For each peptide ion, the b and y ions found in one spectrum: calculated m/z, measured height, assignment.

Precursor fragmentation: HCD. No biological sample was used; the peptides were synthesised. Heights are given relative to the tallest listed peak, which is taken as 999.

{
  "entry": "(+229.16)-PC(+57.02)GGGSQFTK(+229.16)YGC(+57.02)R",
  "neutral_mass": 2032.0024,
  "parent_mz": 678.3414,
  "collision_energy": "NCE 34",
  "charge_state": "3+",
  "mz_array": [175.1190, 335.1496, 392.1711, 456.7498, 487.2536, 507.2736, 544.2751, 555.2344, 580.8078, 601.2966, 644.8371, 658.3180, 739.8950, 745.3500, 773.8853, 821.4266, 849.9373, 853.9006, 873.4086, 929.9526, 1013.5400, 1160.6084],
  "intensity_array": [999, 90, 190, 100, 170, 180, 260, 280, 170, 100, 100, 310, 709, 270, 280, 310, 190, 390, 350, 559, 110, 80],
  "ion": ["y1", "y2", "y3", "y5^2", "b2", "y6^2", "b3", "y4", "y7^2", "b4", "y8^2", "b5", "b10^2", "b6", "y12^2", "b11^2", "b12^2", "y13^2", "b7", "b13^2", "y6", "y7"]
}

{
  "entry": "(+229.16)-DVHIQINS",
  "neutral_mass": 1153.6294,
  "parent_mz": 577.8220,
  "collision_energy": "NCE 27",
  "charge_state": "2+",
  "mz_array": [220.0928, 333.1768, 345.1971, 347.7079, 411.7372, 444.2656, 461.2354, 468.2792, 525.3007, 574.3195, 581.3245, 694.4086, 822.4671, 935.5512],
  "intensity_array": [50, 70, 30, 70, 999, 20, 60, 579, 450, 20, 170, 200, 130, 30],
  "ion": ["y2", "y3", "b1", "b4^2", "b5^2", "b2", "y4", "b6^2", "b7^2", "y5", "b3", "b4", "b5", "b6"]
}

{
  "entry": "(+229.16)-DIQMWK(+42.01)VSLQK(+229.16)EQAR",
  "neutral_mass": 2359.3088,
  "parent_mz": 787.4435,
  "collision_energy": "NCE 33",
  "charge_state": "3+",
  "mz_array": [175.1190, 246.1561, 345.1971, 374.2146, 430.7612, 458.2812, 494.7905, 503.2572, 537.2862, 551.3325, 586.3398, 586.8204, 594.8485, 630.3364, 644.3828, 717.3802, 729.4355, 822.4752, 860.5151, 887.9954, 903.4596, 929.5367, 952.0247, 988.5737, 994.0580, 1008.5667, 1058.0873, 1073.5651, 1093.6058, 1172.6335, 1188.6898, 1259.6655, 1287.7582, 1457.8638],
  "intensity_array": [709, 190, 999, 569, 140, 440, 210, 180, 509, 170, 689, 120, 440, 70, 300, 699, 270, 320, 130, 200, 310, 120, 260, 120, 210, 360, 120, 270, 270, 150, 310, 40, 150, 40],
  "ion": ["y1", "y2", "b1", "y3", "y5^2", "b2", "y6^2", "y4", "b6^2", "y7^2", "b3", "b7^2", "y8^2", "b8^2", "y9^2", "b4", "y10^2", "y11^2", "y5", "y12^2", "b5", "b11^2", "y13^2", "y6", "b12^2", "y14^2", "b13^2", "b6", "b14^2", "b7", "y8", "b8", "y9", "y10"]
}

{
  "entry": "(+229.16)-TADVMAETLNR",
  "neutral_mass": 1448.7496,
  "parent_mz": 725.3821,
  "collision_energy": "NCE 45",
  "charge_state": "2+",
  "mz_array": [175.1190, 289.1619, 331.2179, 402.2459, 503.2936, 517.2819, 616.3503, 632.3362, 703.3734, 747.3909, 818.4280, 834.4138, 933.4822, 947.4705, 1048.5092, 1119.5463],
  "intensity_array": [619, 80, 260, 170, 230, 999, 609, 30, 90, 420, 210, 50, 190, 120, 50, 30],
  "ion": ["y1", "y2", "b1", "y3", "y4", "b3", "b4", "y5", "y6", "b5", "b6", "y7", "y8", "b7", "y9", "y10"]
}

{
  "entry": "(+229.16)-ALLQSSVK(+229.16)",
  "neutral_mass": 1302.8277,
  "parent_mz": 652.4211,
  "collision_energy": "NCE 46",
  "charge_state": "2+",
  "mz_array": [301.2073, 376.2757, 414.2914, 475.3441, 527.3754, 562.3762, 649.4082, 655.4340, 742.4661, 777.4668, 829.4981, 890.5508, 928.5665, 1003.6349],
  "intensity_array": [999, 380, 719, 100, 290, 120, 140, 200, 90, 70, 60, 40, 10, 20],
  "ion": ["b1", "y1", "b2", "y2", "b3", "y3", "y4", "b4", "b5", "y5", "b6", "y6", "b7", "y7"]
}

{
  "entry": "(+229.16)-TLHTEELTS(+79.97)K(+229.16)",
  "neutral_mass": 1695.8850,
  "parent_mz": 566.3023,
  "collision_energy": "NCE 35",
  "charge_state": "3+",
  "mz_array": [291.1841, 322.6645, 331.2179, 341.7079, 376.2757, 379.2065, 406.2292, 444.3019, 470.7505, 527.2925, 543.2741, 581.3608, 644.3218, 682.4086, 757.4058, 811.4511, 940.4937, 1053.5778],
  "intensity_array": [350, 30, 90, 390, 320, 20, 430, 390, 999, 200, 90, 300, 40, 50, 30, 40, 90, 20],
  "ion": ["b3^2", "y3^2", "b1", "b4^2", "y1", "y4^2", "b5^2", "b2", "b6^2", "b7^2", "y2", "b3", "y3", "b4", "y4", "b5", "b6", "b7"]
}

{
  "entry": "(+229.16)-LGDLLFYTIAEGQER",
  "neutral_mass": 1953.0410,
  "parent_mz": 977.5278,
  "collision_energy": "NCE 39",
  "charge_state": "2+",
  "mz_array": [175.1190, 304.1616, 343.2543, 400.2757, 432.2201, 489.2416, 515.3027, 618.2842, 628.3867, 689.3213, 741.4708, 802.4053, 888.5392, 903.4531, 1051.6025, 1066.5164, 1152.6503, 1213.5848, 1265.7343, 1326.6688, 1336.7714, 1439.7529, 1465.8140, 1554.7799, 1611.8013],
  "intensity_array": [280, 30, 210, 80, 20, 420, 999, 60, 330, 80, 400, 70, 290, 100, 120, 130, 110, 200, 40, 110, 40, 270, 20, 20, 90],
  "ion": ["y1", "y2", "b1", "b2", "y3", "y4", "b3", "y5", "b4", "y6", "b5", "y7", "b6", "y8", "b7", "y9", "b8", "y10", "b9", "y11", "b10", "y12", "b11", "y13", "y14"]
}

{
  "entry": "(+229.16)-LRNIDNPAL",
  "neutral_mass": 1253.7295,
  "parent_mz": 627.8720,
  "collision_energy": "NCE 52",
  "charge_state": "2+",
  "mz_array": [132.1019, 203.1390, 300.1918, 343.2543, 363.7448, 421.2583, 478.2798, 499.3554, 526.8062, 613.3983, 726.4824, 841.5093, 955.5522],
  "intensity_array": [90, 110, 80, 400, 100, 999, 130, 130, 10, 110, 60, 270, 100],
  "ion": ["y1", "y2", "y3", "b1", "b4^2", "b5^2", "b6^2", "b2", "b7^2", "b3", "b4", "b5", "b6"]
}

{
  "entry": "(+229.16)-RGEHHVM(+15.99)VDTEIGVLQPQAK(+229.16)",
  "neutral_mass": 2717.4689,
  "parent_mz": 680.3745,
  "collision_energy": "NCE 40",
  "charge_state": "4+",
  "mz_array": [336.7157, 364.8572, 376.2757, 386.2713, 423.7302, 436.2223, 447.3128, 473.2644, 512.9191, 546.7822, 572.3354, 575.3714, 596.3163, 653.8298, 672.4242, 704.3536, 709.3943, 759.4017, 768.8749, 825.4170, 846.4532, 853.9277, 903.4619, 945.5216],
  "intensity_array": [230, 50, 739, 50, 130, 50, 519, 180, 60, 190, 110, 270, 60, 310, 999, 110, 100, 50, 609, 110, 140, 420, 80, 100],
  "ion": ["y4^2", "b7^3", "y1", "b1", "b5^2", "b9^3", "y2", "b6^2", "b11^3", "b7^2", "b3", "y3", "b8^2", "b9^2", "y4", "b10^2", "b4", "y18^3", "b11^2", "b12^2", "b5", "b13^2", "b14^2", "b6"]
}